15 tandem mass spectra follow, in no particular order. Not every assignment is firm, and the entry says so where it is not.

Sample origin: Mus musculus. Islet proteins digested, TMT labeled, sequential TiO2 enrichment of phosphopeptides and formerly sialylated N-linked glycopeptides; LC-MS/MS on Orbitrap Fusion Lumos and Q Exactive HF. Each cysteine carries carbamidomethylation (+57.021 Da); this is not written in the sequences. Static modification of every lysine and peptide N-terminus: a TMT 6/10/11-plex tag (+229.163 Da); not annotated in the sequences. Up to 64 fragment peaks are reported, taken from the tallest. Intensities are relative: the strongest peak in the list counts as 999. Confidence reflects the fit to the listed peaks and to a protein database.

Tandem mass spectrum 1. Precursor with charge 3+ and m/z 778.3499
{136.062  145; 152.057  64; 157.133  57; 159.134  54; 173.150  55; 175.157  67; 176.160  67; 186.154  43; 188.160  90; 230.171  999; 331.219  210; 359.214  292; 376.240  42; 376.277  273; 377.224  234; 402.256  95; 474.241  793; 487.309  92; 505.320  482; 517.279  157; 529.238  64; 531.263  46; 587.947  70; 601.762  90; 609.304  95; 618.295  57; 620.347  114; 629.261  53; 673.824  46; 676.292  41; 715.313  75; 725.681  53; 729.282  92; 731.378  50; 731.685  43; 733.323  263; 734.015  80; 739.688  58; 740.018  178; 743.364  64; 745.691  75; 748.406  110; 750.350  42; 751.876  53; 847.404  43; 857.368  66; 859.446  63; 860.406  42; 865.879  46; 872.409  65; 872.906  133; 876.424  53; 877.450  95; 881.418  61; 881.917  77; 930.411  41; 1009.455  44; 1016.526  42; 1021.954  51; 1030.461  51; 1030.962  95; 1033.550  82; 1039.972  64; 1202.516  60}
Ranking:
- EDGSDRES[Phospho]DREQDEK (99%)
Labelled peaks: whole tag = 230.171, a1 = 331.219, b1 = 359.214, y1 = 376.277, b2 = 474.241, y2-H2O = 487.309, y2 = 505.320, y6++ = 517.279, int(DREQ) = 529.238, b3 = 531.263, b9-H3PO4++ = 601.762, y8-H3PO4++ = 609.304, b4 = 618.295, y3 = 620.347, y9-H3PO4++ = 673.824, b5-H2O = 715.313, y4-NH3 = 731.378, b5 = 733.323, prec-H3PO4+++ = 745.691, y4 = 748.406, y10-H3PO4++ = 751.876, y5-H2O = 859.446, b13-H3PO4++ = 865.879, y5 = 877.450, y13-H3PO4++ = 881.418, y13-H3PO4++ M+1 = 881.917, y13++ = 930.411, y6-NH3 = 1016.526, y6 = 1033.550, b9-H3PO4 = 1202.516

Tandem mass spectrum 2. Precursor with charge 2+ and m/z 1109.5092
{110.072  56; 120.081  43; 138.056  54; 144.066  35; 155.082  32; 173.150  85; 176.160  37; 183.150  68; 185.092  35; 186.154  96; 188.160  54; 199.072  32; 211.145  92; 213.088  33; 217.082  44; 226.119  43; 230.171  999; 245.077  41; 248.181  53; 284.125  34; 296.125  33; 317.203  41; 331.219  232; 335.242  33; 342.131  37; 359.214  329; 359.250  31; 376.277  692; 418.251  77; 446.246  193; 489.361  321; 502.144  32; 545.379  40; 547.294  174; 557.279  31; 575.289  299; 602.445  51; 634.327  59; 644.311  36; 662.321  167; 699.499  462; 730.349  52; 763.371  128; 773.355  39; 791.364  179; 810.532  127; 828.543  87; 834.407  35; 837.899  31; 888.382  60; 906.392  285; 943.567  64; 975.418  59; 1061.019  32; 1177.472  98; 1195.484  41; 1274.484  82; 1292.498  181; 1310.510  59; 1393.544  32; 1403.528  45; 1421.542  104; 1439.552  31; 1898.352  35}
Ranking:
- ESESEDS[Phospho]SDDEPLIK (55%)
- ESESEDSS[Phospho]DDEPLIK (40%)
The doubt is over which residue is modified.
Labelled peaks under the best match: int(PL-CO) = 183.150, int(SE-H2O) = 199.072, int(PL) = 211.145, int(SE) = 217.082, whole tag = 230.171, int(ED) = 245.077, a1 = 331.219, int(DEP) = 342.131, b1 = 359.214, y1-NH3 = 359.250, y1 = 376.277, a2 = 418.251, b2 = 446.246, y2 = 489.361, a3 = 547.294, b3-H2O = 557.279, b3 = 575.289, y3 = 602.445, a4 = 634.327, b4-H2O = 644.311, b4 = 662.321, y4 = 699.499, a5 = 763.371, b5-H2O = 773.355, b5 = 791.364, y5-H2O = 810.532, y5 = 828.543, y13-H3PO4++ = 837.899, b6-H2O = 888.382, b6 = 906.392, y6 = 943.567, b7-H3PO4 = 975.418, b9-H3PO4 = 1177.472, b10-H3PO4 = 1292.498, b11-H3PO4 = 1421.542

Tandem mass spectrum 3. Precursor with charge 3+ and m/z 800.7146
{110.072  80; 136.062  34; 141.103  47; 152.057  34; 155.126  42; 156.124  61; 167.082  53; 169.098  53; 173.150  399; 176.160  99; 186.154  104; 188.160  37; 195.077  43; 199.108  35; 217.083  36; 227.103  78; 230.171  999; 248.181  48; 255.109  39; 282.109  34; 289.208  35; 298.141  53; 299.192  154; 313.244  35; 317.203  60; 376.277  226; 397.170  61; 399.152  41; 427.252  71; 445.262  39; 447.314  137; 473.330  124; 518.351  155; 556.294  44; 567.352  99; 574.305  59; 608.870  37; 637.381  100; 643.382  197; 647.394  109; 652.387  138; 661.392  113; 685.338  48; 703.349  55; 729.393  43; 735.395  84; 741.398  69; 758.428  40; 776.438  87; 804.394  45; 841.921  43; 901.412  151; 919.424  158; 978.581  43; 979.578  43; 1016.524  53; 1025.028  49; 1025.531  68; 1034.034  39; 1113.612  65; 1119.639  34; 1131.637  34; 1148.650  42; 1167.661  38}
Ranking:
- SQEETDS[Phospho]T[Phospho]KEEAAK (80%)
- SQEET[Phospho]DST[Phospho]KEEAAK (15%)
The doubt is over which residue is modified.
Labelled peaks under the best match: whole tag = 230.171, a1 = 289.208, b1 = 317.203, y1 = 376.277, b2-H2O = 427.252, b2 = 445.262, y2 = 447.314, y3 = 518.351, b3-H2O = 556.294, y6++ = 567.352, b3 = 574.305, y7-H3PO4++ = 608.870, y4 = 647.394, b4-H2O = 685.338, b4 = 703.349, y5-H2O = 758.428, y5 = 776.438, b5 = 804.394, b6-H2O = 901.412, b6 = 919.424

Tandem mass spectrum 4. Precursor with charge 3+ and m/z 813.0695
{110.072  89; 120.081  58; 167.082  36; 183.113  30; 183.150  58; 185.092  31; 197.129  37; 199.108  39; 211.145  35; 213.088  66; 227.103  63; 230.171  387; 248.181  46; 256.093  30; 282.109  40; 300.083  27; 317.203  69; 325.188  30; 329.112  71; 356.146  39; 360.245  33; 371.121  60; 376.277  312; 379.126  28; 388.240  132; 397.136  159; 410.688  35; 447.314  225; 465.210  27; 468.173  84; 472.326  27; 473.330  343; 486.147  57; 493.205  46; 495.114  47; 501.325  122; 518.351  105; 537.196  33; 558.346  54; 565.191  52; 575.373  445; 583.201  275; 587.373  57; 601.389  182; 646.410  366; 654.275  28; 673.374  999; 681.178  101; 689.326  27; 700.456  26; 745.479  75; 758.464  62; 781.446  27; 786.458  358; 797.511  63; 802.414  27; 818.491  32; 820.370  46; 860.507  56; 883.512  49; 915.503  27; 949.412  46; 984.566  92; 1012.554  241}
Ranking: unidentified

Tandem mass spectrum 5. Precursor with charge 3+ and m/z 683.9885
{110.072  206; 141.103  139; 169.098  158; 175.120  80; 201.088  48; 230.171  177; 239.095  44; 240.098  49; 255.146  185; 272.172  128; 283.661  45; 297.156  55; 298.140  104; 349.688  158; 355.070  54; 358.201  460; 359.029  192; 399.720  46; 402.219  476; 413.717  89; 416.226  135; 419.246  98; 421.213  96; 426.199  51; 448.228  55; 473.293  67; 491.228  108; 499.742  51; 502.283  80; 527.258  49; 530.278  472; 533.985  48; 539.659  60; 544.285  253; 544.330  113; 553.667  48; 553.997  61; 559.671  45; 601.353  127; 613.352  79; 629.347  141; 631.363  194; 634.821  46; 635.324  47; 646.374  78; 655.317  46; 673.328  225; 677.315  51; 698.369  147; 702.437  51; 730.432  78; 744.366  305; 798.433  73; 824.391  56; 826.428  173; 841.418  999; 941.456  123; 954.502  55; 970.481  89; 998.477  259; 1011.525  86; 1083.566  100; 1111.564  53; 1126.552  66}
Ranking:
- GDQVS[Phospho]QN[Deamidated]GLPAEQGSPR (90%)
Labelled peaks: int(PA-CO) = 141.103, int(PA) = 169.098, y1 = 175.120, int(AE) = 201.088, whole tag = 230.171, y2-NH3 = 255.146, y2 = 272.172, int(PAE) = 298.140, b2 = 402.219, y4 = 416.226, y8++ = 421.213, int(PAEQ) = 426.199, a3 = 502.283, y5-NH3 = 527.258, b3 = 530.278, y5 = 544.285, a4 = 601.353, b4 = 629.347, y6-H2O = 655.317, y6 = 673.328, b5-H3PO4 = 698.369, y7 = 744.366, y8-NH3 = 824.391, b6-H3PO4 = 826.428, y8 = 841.418, b7-H3PO4 = 941.456, y9 = 954.502, b8-H3PO4 = 998.477, y10 = 1011.525, b9-H3PO4 = 1111.564, y11 = 1126.552

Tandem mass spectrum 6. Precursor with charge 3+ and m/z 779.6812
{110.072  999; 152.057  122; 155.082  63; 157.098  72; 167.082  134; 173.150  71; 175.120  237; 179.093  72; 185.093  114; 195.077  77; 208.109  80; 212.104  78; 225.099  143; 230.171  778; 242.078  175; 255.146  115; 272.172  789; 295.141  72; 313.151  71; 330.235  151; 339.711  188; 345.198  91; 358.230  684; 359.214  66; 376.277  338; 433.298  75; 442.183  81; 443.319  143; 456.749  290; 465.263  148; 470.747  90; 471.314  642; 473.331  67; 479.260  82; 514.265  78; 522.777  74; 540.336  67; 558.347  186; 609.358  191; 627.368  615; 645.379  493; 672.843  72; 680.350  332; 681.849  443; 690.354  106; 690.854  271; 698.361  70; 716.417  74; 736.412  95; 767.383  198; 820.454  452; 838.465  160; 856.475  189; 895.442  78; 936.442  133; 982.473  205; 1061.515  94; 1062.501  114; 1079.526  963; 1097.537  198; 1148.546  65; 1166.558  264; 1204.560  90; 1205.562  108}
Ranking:
- QLSSPNHS[Phospho]PSQSPNQS[Phospho]PR (35%)
- QLSSPNHS[Phospho]PSQS[Phospho]PNQSPR (30%)
- QLSS[Phospho]PNHSPSQSPNQS[Phospho]PR (15%)
- QLSS[Phospho]PNHSPSQS[Phospho]PNQSPR (15%)
The doubt is over which residue is modified.
Labelled peaks under the best match: imm. H = 110.072, int(SP-CO) = 157.098, int(SP-H2O) = 167.082, y1 = 175.120, int(SP) = 185.093, int(PN) = 212.104, whole tag = 230.171, y2-NH3 = 255.146, y2 = 272.172, int(PSQ-H2O) = 295.141, int(PSQ) = 313.151, a1 = 330.235, b1 = 358.230, a2 = 443.319, b2 = 471.314, b3-H2O = 540.336, b3 = 558.347, b4-H2O = 627.368, b4 = 645.379, y6-H3PO4 = 680.350, y7-H3PO4 = 767.383, b6-H2O = 838.465, b6 = 856.475, y8-H3PO4 = 895.442, y9-H3PO4 = 982.473, y10-H3PO4 = 1079.526

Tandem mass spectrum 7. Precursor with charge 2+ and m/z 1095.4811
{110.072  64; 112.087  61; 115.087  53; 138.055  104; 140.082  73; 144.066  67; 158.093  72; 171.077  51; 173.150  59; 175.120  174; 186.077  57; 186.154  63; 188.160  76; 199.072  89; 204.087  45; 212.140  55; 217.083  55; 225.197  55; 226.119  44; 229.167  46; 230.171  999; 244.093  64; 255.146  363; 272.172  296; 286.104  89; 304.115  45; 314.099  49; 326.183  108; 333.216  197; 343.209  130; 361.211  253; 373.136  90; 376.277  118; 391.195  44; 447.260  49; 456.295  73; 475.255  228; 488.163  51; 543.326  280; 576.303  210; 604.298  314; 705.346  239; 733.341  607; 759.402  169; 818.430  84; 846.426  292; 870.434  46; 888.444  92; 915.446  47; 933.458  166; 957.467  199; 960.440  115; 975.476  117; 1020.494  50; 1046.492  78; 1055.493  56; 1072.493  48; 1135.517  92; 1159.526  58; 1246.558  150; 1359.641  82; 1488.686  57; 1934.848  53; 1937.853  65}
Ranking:
- MNEEISSDS[Phospho]ESESLAPR (98%)
Labelled peaks: imm. R-NH3 = 112.087, y1-NH3 = 158.093, y1 = 175.120, int(ES-H2O) = 199.072, int(ES) = 217.083, whole tag = 230.171, int(NE) = 244.093, y2-NH3 = 255.146, y2 = 272.172, int(SES-H2O) = 286.104, int(SES) = 304.115, y3-NH3 = 326.183, a1 = 333.216, y3 = 343.209, b1 = 361.211, int(NEE) = 373.136, a2 = 447.260, y4 = 456.295, b2 = 475.255, y5 = 543.326, a3 = 576.303, b3 = 604.298, a4 = 705.346, b4 = 733.341, y7 = 759.402, a5 = 818.430, b5 = 846.426, y8-H2O = 870.434, y8 = 888.444, b6-H2O = 915.446, b6 = 933.458, y9-H3PO4 = 957.467, b7 = 1020.494, prec-H3PO4++ = 1046.492, y10-H3PO4 = 1072.493, b8 = 1135.517, y11-H3PO4 = 1159.526, y12-H3PO4 = 1246.558, y13-H3PO4 = 1359.641, y14-H3PO4 = 1488.686

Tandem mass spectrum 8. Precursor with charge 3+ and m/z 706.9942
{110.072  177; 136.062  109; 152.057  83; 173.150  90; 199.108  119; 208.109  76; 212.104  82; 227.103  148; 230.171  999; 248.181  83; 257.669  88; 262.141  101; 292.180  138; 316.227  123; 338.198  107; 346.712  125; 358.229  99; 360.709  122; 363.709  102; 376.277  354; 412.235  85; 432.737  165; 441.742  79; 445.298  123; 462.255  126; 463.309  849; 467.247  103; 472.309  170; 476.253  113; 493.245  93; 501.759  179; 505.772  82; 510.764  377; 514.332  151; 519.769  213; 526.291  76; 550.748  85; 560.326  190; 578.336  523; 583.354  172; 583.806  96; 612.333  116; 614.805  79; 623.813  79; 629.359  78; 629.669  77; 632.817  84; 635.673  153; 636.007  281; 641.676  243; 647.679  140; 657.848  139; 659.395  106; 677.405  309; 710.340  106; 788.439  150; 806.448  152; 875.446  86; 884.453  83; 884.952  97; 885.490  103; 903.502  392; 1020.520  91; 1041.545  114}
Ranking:
- QRS[Phospho]HSGSS[Phospho]PEVDSK (95%)
Labelled peaks: imm. H = 110.072, int(PE-CO) = 199.108, int(PE) = 227.103, whole tag = 230.171, b2++ = 257.669, b3-H3PO4++ = 292.180, b1 = 358.229, b4-H3PO4++ = 360.709, y1 = 376.277, b6-H3PO4++ = 432.737, y2-H2O = 445.298, y2 = 463.309, b7-H3PO4++ = 476.253, b2 = 514.332, y3-H2O = 560.326, y3 = 578.336, b3-H3PO4 = 583.354, y4-H2O = 659.395, y4 = 677.405, y5-H2O = 788.439, y5 = 806.448, y6-H2O = 885.490, y6 = 903.502

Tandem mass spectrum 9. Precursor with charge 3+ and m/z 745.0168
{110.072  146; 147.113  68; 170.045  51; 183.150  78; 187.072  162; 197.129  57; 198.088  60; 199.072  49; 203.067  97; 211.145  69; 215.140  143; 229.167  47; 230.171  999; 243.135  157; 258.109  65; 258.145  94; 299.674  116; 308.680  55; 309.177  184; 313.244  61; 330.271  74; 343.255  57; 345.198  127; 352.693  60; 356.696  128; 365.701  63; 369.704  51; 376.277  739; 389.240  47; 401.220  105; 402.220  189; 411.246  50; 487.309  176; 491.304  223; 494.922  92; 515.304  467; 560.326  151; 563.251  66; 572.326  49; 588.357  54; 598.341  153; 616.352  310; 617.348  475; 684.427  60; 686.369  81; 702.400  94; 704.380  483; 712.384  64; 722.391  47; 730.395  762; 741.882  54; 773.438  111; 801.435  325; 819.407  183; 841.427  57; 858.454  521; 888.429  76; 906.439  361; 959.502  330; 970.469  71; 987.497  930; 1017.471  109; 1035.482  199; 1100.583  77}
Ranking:
- DGLTNAGELESDSGS[Phospho]DK (98%)
Labelled peaks: int(GE) = 187.072, int(LT-H2O) = 197.129, int(SD) = 203.067, int(LT) = 215.140, whole tag = 230.171, int(EL) = 243.135, int(AGE) = 258.109, y4-H3PO4++ = 309.177, b1 = 345.198, y5-H3PO4++ = 352.693, y1 = 376.277, b2 = 402.220, a3 = 487.309, y2 = 491.304, b3 = 515.304, y3-H3PO4 = 560.326, a4 = 588.357, b4-H2O = 598.341, b4 = 616.352, y4-H3PO4 = 617.348, a5 = 702.400, y5-H3PO4 = 704.380, b5-H2O = 712.384, b5 = 730.395, a6 = 773.438, b6 = 801.435, y6-H3PO4 = 819.407, b7-NH3 = 841.427, b7 = 858.454, y7-H3PO4 = 906.439, a8 = 959.502, b8-NH3 = 970.469, b8 = 987.497, y8-H3PO4 = 1035.482, b9 = 1100.583

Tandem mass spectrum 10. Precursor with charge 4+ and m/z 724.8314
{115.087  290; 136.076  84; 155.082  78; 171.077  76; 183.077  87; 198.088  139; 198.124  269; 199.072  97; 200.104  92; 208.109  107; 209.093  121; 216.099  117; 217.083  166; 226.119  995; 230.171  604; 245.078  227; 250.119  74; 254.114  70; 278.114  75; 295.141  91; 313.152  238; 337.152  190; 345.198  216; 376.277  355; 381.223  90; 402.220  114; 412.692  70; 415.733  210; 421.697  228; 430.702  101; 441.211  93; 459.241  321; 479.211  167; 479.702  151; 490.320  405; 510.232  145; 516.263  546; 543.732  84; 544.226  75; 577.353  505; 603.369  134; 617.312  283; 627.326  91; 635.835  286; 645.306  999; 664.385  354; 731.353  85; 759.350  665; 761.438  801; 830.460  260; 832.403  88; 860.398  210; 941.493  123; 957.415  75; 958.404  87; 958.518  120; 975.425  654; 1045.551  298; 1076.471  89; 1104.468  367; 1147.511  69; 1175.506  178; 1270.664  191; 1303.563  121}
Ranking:
- DGGGENTDEAQPQPQSQS[Phospho]PSSNK (99%)
Labelled peaks: int(NT-H2O) = 198.088, int(QP-CO) = 198.124, int(TD-H2O) = 199.072, int(AQ) = 200.104, int(NT) = 216.099, int(TD) = 217.083, int(QP) = 226.119, whole tag = 230.171, int(DE) = 245.078, int(PQS-H2O) = 295.141, int(PQS) = 313.152, b1 = 345.198, y1 = 376.277, y5++ = 381.223, b2 = 402.220, y6-H3PO4++ = 415.733, int(QPQS) = 441.211, b3 = 459.241, y2 = 490.320, b4 = 516.263, y3 = 577.353, a5 = 617.312, y10-H3PO4++ = 635.835, b5 = 645.306, y4 = 664.385, a6 = 731.353, b6 = 759.350, y5 = 761.438, y6-H3PO4 = 830.460, a7 = 832.403, b7 = 860.398, b8-H2O = 957.415, b8-NH3 = 958.404, y7-H3PO4 = 958.518, b8 = 975.425, y8-H3PO4 = 1045.551, a9 = 1076.471, b9 = 1104.468, a10 = 1147.511, b10 = 1175.506, y10-H3PO4 = 1270.664, b11 = 1303.563

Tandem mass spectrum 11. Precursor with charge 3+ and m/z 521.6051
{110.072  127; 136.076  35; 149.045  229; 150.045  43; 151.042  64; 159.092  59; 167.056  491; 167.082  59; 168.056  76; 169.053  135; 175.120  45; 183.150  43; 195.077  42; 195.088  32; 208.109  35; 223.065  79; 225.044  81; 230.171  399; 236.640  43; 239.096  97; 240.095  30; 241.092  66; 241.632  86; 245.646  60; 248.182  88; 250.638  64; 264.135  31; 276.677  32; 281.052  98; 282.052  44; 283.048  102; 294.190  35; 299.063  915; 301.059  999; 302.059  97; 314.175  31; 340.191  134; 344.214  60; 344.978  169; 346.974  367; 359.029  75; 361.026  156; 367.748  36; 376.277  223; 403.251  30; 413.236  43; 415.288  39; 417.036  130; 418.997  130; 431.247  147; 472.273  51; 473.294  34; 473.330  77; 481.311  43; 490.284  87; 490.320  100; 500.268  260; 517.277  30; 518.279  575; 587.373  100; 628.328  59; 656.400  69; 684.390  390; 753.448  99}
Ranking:
- NSSPPPS[Phospho]PNK (95%)
Labelled peaks: whole tag = 230.171, y3++ = 294.190, b1 = 344.214, y1 = 376.277, a2 = 403.251, b2-H2O = 413.236, b2 = 431.247, y2-NH3 = 473.294, a3 = 490.284, y2 = 490.320, b3-H2O = 500.268, b3 = 518.279, y3 = 587.373, y4-H3PO4 = 656.400, y5-H3PO4 = 753.448

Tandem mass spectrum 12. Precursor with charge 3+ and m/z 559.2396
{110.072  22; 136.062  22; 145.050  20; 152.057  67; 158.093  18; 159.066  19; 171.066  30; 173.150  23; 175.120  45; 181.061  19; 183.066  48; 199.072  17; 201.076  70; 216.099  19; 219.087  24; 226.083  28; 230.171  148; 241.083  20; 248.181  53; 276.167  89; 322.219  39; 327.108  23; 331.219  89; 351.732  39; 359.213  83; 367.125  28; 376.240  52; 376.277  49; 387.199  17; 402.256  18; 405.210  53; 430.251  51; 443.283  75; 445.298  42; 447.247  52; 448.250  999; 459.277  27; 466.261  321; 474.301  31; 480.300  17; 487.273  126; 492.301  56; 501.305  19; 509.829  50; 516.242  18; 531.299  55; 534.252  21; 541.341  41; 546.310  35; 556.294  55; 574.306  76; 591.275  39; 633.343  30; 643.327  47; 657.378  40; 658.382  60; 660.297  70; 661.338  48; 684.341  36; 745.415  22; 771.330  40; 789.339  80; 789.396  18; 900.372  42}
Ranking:
- EQSSQES[Phospho]GEETR (99%)
Labelled peaks: y1-NH3 = 158.093, y1 = 175.120, whole tag = 230.171, y2 = 276.167, a1 = 331.219, b1 = 359.213, y3-H2O = 387.199, y3 = 405.210, a2 = 459.277, b2 = 487.273, y4-H2O = 516.242, y4 = 534.252, a3 = 546.310, b3-H2O = 556.294, b3 = 574.306, y5 = 591.275, a4 = 633.343, b4-H2O = 643.327, y6-H3PO4 = 660.297, b4 = 661.338, y7-H3PO4 = 789.339, b5 = 789.396

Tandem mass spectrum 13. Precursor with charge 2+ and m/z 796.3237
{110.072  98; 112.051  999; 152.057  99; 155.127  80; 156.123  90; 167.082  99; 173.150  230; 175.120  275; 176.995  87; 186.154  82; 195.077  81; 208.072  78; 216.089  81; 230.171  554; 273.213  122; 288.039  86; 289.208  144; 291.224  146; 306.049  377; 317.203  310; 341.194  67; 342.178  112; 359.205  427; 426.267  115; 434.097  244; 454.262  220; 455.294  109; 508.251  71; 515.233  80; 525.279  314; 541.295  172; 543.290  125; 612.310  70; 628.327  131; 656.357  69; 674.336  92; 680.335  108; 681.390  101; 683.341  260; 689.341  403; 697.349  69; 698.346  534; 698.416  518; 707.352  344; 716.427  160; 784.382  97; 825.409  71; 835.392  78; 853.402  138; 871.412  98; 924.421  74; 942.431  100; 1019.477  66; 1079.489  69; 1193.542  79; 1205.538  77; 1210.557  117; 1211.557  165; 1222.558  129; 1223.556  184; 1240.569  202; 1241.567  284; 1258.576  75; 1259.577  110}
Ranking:
- SHSSSS[Phospho]SPS[Phospho]PSR (30%)
- SHSSS[Phospho]SSPS[Phospho]PSR (25%)
- SHSSSSS[Phospho]PS[Phospho]PSR (10%)
- SHSSSS[Phospho]S[Phospho]PSPSR (10%)
- anything else (25%)
The doubt is over which residue is modified.
Labelled peaks under the best match: imm. H = 110.072, y1 = 175.120, whole tag = 230.171, a1 = 289.208, b1 = 317.203, y3-H2O = 341.194, y3-NH3 = 342.178, y3 = 359.205, a2 = 426.267, b2 = 454.262, y5-H3PO4 = 525.279, b3 = 541.295, y6-H3PO4 = 612.310, b4 = 628.327, b5-H2O = 697.349, b6-H3PO4 = 784.382, b7-H3PO4 = 871.412

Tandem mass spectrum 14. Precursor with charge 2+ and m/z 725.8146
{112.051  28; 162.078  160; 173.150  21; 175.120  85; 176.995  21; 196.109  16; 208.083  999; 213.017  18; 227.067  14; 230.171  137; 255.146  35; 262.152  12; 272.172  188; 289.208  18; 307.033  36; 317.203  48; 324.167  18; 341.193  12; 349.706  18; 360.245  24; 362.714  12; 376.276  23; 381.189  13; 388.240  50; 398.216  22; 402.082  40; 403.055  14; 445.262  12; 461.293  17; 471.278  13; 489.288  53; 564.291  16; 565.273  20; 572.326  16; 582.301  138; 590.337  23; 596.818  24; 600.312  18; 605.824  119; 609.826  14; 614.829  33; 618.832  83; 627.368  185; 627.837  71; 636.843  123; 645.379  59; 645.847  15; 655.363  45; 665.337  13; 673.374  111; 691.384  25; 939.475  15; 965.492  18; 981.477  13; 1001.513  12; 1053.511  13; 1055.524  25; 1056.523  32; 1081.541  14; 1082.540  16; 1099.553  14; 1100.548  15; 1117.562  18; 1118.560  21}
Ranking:
- SATTT[Phospho]PSGS[Phospho]PR (85%)
- SATTTPS[Phospho]GS[Phospho]PR (10%)
The doubt is over which residue is modified.
Labelled peaks under the best match: y1 = 175.120, whole tag = 230.171, y2-NH3 = 255.146, y2 = 272.172, a1 = 289.208, b1 = 317.203, y3-H3PO4 = 341.193, a2 = 360.245, b2 = 388.240, y4-H3PO4 = 398.216, a3 = 461.293, b3-H2O = 471.278, b3 = 489.288, b4-H2O = 572.326, y6-H3PO4 = 582.301, b4 = 590.337, b5-H3PO4 = 673.374

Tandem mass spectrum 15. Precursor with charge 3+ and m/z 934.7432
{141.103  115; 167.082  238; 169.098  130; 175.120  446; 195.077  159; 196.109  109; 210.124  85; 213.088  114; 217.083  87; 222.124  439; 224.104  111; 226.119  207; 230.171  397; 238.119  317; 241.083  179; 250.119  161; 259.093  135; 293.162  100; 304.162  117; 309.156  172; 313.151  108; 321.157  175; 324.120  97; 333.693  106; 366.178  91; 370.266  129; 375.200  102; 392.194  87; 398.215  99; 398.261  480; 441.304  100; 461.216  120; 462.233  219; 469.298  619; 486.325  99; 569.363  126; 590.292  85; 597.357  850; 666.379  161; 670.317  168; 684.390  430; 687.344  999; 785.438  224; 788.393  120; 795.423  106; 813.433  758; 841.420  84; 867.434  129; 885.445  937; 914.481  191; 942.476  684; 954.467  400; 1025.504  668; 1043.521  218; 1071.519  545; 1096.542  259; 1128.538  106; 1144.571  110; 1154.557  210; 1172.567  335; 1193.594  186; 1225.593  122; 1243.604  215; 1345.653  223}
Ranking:
- PAAQSEEETATS[Phospho]PAAS[Phospho]PTPQSAER (90%)
- PAAQSEEETAT[Phospho]SPAAS[Phospho]PTPQSAER (5%)
The doubt is over which residue is modified.
Labelled peaks under the best match: int(PA-CO) = 141.103, int(PA) = 169.098, y1 = 175.120, int(SE) = 217.083, int(PQ) = 226.119, whole tag = 230.171, int(EE-H2O) = 241.083, int(EE) = 259.093, y2 = 304.162, int(PQS) = 313.151, a2 = 370.266, y3 = 375.200, b2 = 398.261, a3 = 441.304, y4 = 462.233, b3 = 469.298, a4 = 569.363, y5 = 590.292, b4 = 597.357, b5-H2O = 666.379, y6-NH3 = 670.317, b5 = 684.390, y6 = 687.344, a6 = 785.438, y7 = 788.393, b6-H2O = 795.423, b6 = 813.433, y8-H2O = 867.434, y8 = 885.445, a7 = 914.481, b7 = 942.476, y9-H3PO4 = 954.467, y10-H3PO4 = 1025.504, a8 = 1043.521, b8 = 1071.519, y11-H3PO4 = 1096.542, a9 = 1144.571, b9-H2O = 1154.557, b9 = 1172.567, y12-H3PO4 = 1193.594, b10-H2O = 1225.593, b10 = 1243.604